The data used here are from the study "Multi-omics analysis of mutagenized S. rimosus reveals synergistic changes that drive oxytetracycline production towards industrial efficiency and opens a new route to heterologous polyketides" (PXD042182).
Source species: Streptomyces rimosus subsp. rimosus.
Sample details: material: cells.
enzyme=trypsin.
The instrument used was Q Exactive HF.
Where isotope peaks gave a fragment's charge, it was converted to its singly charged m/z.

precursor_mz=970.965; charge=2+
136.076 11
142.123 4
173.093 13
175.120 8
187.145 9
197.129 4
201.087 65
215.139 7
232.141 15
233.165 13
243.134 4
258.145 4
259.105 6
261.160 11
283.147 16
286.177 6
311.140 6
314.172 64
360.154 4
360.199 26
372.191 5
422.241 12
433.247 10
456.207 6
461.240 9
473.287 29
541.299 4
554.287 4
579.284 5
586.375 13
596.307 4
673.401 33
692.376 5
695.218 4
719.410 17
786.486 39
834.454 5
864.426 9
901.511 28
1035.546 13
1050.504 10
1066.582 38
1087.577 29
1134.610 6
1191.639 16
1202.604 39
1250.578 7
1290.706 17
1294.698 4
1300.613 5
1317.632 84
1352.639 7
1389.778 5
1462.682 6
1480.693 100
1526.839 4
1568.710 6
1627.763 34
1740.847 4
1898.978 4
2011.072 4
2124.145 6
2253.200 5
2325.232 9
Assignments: y(1) 175.120, y(2) 232.141, y(3) 360.199, y(4) 473.287, y(6) 673.401, y(7) 786.486, y(8) 901.511, y(10) 1087.577, y(11) 1202.604, y(12) 1317.632, y(13) 1480.693, y(14) 1627.763, y(15) 1740.847, b(2) 201.087, b(3) 314.172, b(4) 461.240, y(12)-NH3 1300.613, y(13)-H2O 1462.682, a(2) 173.093, a(3) 286.177, a(4) 433.247, internal EL-CO 215.139, internal LF-CO 233.165, internal EL 243.134, internal LF 261.160, internal FY-CO 283.147, internal FY 311.140, immonium Y 136.076
Proposed sequence: AELFYDDDADLSIIQGR - 0.99
Mods: none
Bonds covered: 13 of 16
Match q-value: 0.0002
Precursor neutral mass: 1939.915 Da